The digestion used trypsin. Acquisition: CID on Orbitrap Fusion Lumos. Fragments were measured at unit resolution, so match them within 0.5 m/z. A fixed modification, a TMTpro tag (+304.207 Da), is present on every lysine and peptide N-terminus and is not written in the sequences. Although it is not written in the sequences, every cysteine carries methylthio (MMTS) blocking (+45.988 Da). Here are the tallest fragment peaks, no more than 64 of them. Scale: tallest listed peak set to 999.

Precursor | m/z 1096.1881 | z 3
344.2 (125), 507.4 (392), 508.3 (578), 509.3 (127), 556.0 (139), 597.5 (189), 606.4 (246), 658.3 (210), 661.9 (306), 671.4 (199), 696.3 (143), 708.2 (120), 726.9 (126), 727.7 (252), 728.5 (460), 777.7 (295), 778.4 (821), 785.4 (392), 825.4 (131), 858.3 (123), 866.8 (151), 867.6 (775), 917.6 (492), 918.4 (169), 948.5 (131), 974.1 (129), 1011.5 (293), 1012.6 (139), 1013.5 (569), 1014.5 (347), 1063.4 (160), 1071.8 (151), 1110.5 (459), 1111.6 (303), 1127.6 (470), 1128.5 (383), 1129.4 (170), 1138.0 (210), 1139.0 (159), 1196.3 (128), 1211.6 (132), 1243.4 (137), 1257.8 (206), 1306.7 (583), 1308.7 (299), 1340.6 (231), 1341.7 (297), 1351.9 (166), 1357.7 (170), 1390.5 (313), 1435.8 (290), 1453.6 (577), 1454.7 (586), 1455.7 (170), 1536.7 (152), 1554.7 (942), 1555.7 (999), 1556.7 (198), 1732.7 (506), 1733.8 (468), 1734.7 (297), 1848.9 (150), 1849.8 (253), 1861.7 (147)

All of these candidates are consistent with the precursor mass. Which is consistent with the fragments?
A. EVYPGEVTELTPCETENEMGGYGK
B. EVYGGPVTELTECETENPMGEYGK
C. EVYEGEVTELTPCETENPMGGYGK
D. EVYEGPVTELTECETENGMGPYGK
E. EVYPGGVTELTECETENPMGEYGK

C. Matched fragment ions of the b and y series: 6 for A, 4 for B, 20 for C, 9 for D and 4 for E.

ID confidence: firm
Peak annotations: b11 iso1 = 1555.7, b11 = 1554.7, b10 iso1 = 1454.7, y2 = 508.3, b10 = 1453.6, y7 = 1013.5, y13 = 1732.7, y14++ = 917.6, y8 = 1127.6, y13 iso1 = 1733.8, y4 = 728.5, b7 = 1110.5, y7++ = 507.4, y5 = 785.4, y8 iso1 = 1128.5, y7 iso1 = 1014.5, b22++ = 1390.5, b7 iso1 = 1111.6, b21++ = 1308.7, b6 = 1011.5, b8++ = 606.4, b9 = 1340.6, b17++ = 1138.0, y3 = 671.4, y10 = 1357.7, b11-H2O = 1536.7, y13++ = 866.8, b3 = 696.3, b6 iso1 = 1012.6, b8 = 1211.6, b4 = 825.4, y15++ = 974.1, y2 iso1 = 509.3, y13-NH3++ or y13-H2O++ = 858.3